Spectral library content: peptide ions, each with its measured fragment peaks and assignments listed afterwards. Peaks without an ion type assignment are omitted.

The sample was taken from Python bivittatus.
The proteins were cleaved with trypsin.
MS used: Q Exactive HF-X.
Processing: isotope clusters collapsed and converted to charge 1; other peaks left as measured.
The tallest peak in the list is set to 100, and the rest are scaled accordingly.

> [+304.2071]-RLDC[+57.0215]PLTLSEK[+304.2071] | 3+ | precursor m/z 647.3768
MZ: 305.214 height: 6 ann: tag ion
MZ: 451.320 height: 25 ann: y1
MZ: 461.317 height: 3 ann: b1
MZ: 562.352 height: 3 ann: y2-H2O
MZ: 580.363 height: 15 ann: y2
MZ: 667.394 height: 44 ann: y3
MZ: 672.402 height: 8 ann: b3-NH3
MZ: 689.426 height: 100 ann: b3
MZ: 780.479 height: 18 ann: y4
MZ: 821.462 height: 7 ann: a4
MZ: 832.431 height: 16 ann: b4-NH3
MZ: 849.456 height: 17 ann: b4
MZ: 881.530 height: 15 ann: y5
MZ: 929.482 height: 3 ann: b5-NH3
MZ: 946.509 height: 17 ann: b5
MZ: 1031.599 height: 38 ann: a6
MZ: 1059.593 height: 30 ann: b6
MZ: 1091.661 height: 5 ann: y7
MZ: 1132.647 height: 15 ann: a7
MZ: 1142.631 height: 23 ann: b7-H2O
MZ: 1160.641 height: 35 ann: b7
MZ: 1245.731 height: 15 ann: a8
MZ: 1251.693 height: 7 ann: y8
MZ: 1255.714 height: 5 ann: b8-H2O
MZ: 1273.726 height: 15 ann: b8
MZ: 1332.763 height: 3 ann: a9
MZ: 1360.757 height: 9 ann: b9
MZ: 1461.804 height: 8 ann: y10-H2O
MZ: 1489.800 height: 11 ann: b10
MZ: 1940.112 height: 52 ann: precursor
Certainty: 99%

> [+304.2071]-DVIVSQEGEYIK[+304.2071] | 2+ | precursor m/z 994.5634
MZ: 136.076 height: 3 ann: immonium Y
MZ: 305.214 height: 11 ann: tag ion
MZ: 420.241 height: 54 ann: b1
MZ: 451.320 height: 53 ann: y1
MZ: 491.315 height: 5 ann: a2
MZ: 519.310 height: 35 ann: b2
MZ: 564.404 height: 17 ann: y2
MZ: 604.398 height: 6 ann: a3
MZ: 632.394 height: 45 ann: b3
MZ: 727.468 height: 18 ann: y3
MZ: 731.463 height: 36 ann: b4
MZ: 818.495 height: 10 ann: b5
MZ: 856.510 height: 4 ann: y4
MZ: 913.531 height: 21 ann: y5
MZ: 928.543 height: 5 ann: b6-H2O
MZ: 946.553 height: 8 ann: b6
MZ: 1042.574 height: 10 ann: y6
MZ: 1075.595 height: 15 ann: b7
MZ: 1132.616 height: 4 ann: b8
MZ: 1153.605 height: 4 ann: y7-NH3
MZ: 1170.633 height: 5 ann: y7
MZ: 1257.665 height: 26 ann: y8
MZ: 1261.661 height: 15 ann: b9
MZ: 1356.733 height: 18 ann: y9
MZ: 1424.725 height: 13 ann: b10
MZ: 1469.818 height: 6 ann: y10
MZ: 1537.805 height: 9 ann: b11
MZ: 1568.884 height: 5 ann: y11
MZ: 1988.119 height: 100 ann: precursor
Certainty: 99%

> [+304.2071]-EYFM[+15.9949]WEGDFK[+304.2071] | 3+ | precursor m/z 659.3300
MZ: 120.081 height: 49 ann: immonium F
MZ: 136.076 height: 4 ann: immonium Y
MZ: 159.092 height: 100 ann: immonium W
MZ: 288.134 height: 3 ann: int(WE-CO)
MZ: 295.111 height: 2 ann: int(FM[+15.9949])
MZ: 305.214 height: 11 ann: tag ion
MZ: 306.127 height: 4 ann: int(M[+15.9949]W-CO)
MZ: 316.130 height: 6 ann: int(WE)
MZ: 334.122 height: 3 ann: int(M[+15.9949]W)
MZ: 406.262 height: 4 ann: a1
MZ: 434.257 height: 24 ann: b1
MZ: 451.320 height: 53 ann: y1
MZ: 463.164 height: 2 ann: int(M[+15.9949]WE)
MZ: 569.326 height: 8 ann: a2
MZ: 597.321 height: 56 ann: b2
MZ: 598.388 height: 42 ann: y2
MZ: 713.415 height: 11 ann: y3
MZ: 716.394 height: 16 ann: a3
MZ: 726.378 height: 3 ann: b3-H2O
MZ: 744.389 height: 90 ann: b3
MZ: 752.427 height: 4 ann: y4-H2O
MZ: 770.437 height: 56 ann: y4
MZ: 827.426 height: 27 ann: b4-CH4SO
MZ: 881.469 height: 7 ann: y5-H2O
MZ: 891.424 height: 68 ann: b4
MZ: 899.480 height: 10 ann: y5
MZ: 1013.503 height: 7 ann: b5-CH4SO
MZ: 1085.558 height: 4 ann: y6
MZ: 1142.548 height: 5 ann: b6-CH4SO
MZ: 1199.567 height: 3 ann: b7-CH4SO
Certainty: 99%

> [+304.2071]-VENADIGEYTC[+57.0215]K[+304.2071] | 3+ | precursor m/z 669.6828
MZ: 136.076 height: 48 ann: immonium Y
MZ: 159.076 height: 2 ann: int(AD-CO)
MZ: 171.113 height: 2 ann: int(IG)
MZ: 186.087 height: 2 ann: int(NA)
MZ: 187.071 height: 9 ann: int(AD)
MZ: 237.123 height: 4 ann: int(YT-CO)
MZ: 247.108 height: 3 ann: int(YT-H2O)
MZ: 262.086 height: 2 ann: int(TC[+57.0215])
MZ: 265.118 height: 7 ann: int(YT)
MZ: 300.155 height: 2 ann: int(ADI)
MZ: 301.114 height: 2 ann: int(NAD)
MZ: 305.214 height: 14 ann: tag ion
MZ: 350.135 height: 2 ann: int(GEY)
MZ: 376.288 height: 5 ann: a1
MZ: 404.283 height: 20 ann: b1
MZ: 451.320 height: 46 ann: y1
MZ: 533.325 height: 12 ann: b2
MZ: 611.351 height: 53 ann: y2
MZ: 647.369 height: 23 ann: b3
MZ: 690.410 height: 3 ann: a4
MZ: 712.398 height: 35 ann: y3
MZ: 718.407 height: 18 ann: b4
MZ: 815.422 height: 2 ann: b5-H2O
MZ: 816.409 height: 5 ann: b5-NH3
MZ: 833.433 height: 100 ann: b5
MZ: 857.451 height: 4 ann: y4-H2O
MZ: 875.462 height: 12 ann: y4
MZ: 918.522 height: 2 ann: a6
MZ: 946.517 height: 14 ann: b6
MZ: 1003.540 height: 12 ann: b7
MZ: 1043.515 height: 4 ann: y6-H2O
MZ: 1061.524 height: 6 ann: y6
MZ: 1104.584 height: 3 ann: a8
MZ: 1132.582 height: 16 ann: b8
Certainty: 99%

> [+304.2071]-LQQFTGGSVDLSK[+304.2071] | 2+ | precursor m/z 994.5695
MZ: 305.214 height: 63 ann: tag ion
MZ: 390.304 height: 35 ann: a1
MZ: 418.299 height: 100 ann: b1
MZ: 451.320 height: 74 ann: y1
MZ: 518.364 height: 9 ann: a2
MZ: 538.352 height: 59 ann: y2
MZ: 546.358 height: 64 ann: b2
MZ: 646.421 height: 10 ann: a3
MZ: 651.436 height: 72 ann: y3
MZ: 674.416 height: 63 ann: b3
MZ: 766.464 height: 47 ann: y4
MZ: 793.489 height: 20 ann: a4
MZ: 821.484 height: 54 ann: b4
MZ: 865.533 height: 17 ann: y5
MZ: 922.532 height: 37 ann: b5
MZ: 952.565 height: 15 ann: y6
MZ: 979.554 height: 16 ann: b6
MZ: 1009.588 height: 20 ann: y7
MZ: 1036.575 height: 17 ann: b7
MZ: 1066.606 height: 50 ann: y8
MZ: 1123.606 height: 20 ann: b8
MZ: 1167.654 height: 47 ann: y9
MZ: 1204.662 height: 14 ann: b9-H2O
MZ: 1222.675 height: 15 ann: b9
MZ: 1314.724 height: 35 ann: y10
MZ: 1320.680 height: 7 ann: b10-NH3
MZ: 1337.703 height: 61 ann: b10
MZ: 1425.760 height: 12 ann: y11-NH3
MZ: 1442.781 height: 13 ann: y11
MZ: 1537.820 height: 13 ann: b12
Certainty: 99%

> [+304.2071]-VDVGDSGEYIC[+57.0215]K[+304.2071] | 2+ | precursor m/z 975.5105
MZ: 136.075 height: 4 ann: immonium Y
MZ: 305.214 height: 21 ann: tag ion
MZ: 376.288 height: 16 ann: a1
MZ: 404.283 height: 37 ann: b1
MZ: 451.320 height: 27 ann: y1
MZ: 519.310 height: 55 ann: b2
MZ: 590.383 height: 4 ann: a3
MZ: 611.351 height: 42 ann: y2
MZ: 618.378 height: 15 ann: b3
MZ: 675.400 height: 5 ann: b4
MZ: 724.435 height: 16 ann: y3
MZ: 790.426 height: 29 ann: b5
MZ: 877.457 height: 5 ann: b6
MZ: 887.497 height: 14 ann: y4
MZ: 934.479 height: 3 ann: b7
MZ: 1016.540 height: 3 ann: y5
MZ: 1035.527 height: 3 ann: a8
MZ: 1063.522 height: 16 ann: b8
MZ: 1073.561 height: 6 ann: y6
MZ: 1160.593 height: 23 ann: y7
MZ: 1198.592 height: 4 ann: a9
MZ: 1226.585 height: 17 ann: b9
MZ: 1275.619 height: 3 ann: y8
MZ: 1311.674 height: 2 ann: a10
MZ: 1332.642 height: 13 ann: y9
MZ: 1339.669 height: 12 ann: b10
MZ: 1431.710 height: 12 ann: y10
MZ: 1471.704 height: 2 ann: a11
MZ: 1499.698 height: 4 ann: b11
MZ: 1528.720 height: 2 ann: y11-H2O
MZ: 1546.736 height: 11 ann: y11
MZ: 1950.011 height: 100 ann: precursor
Certainty: 99%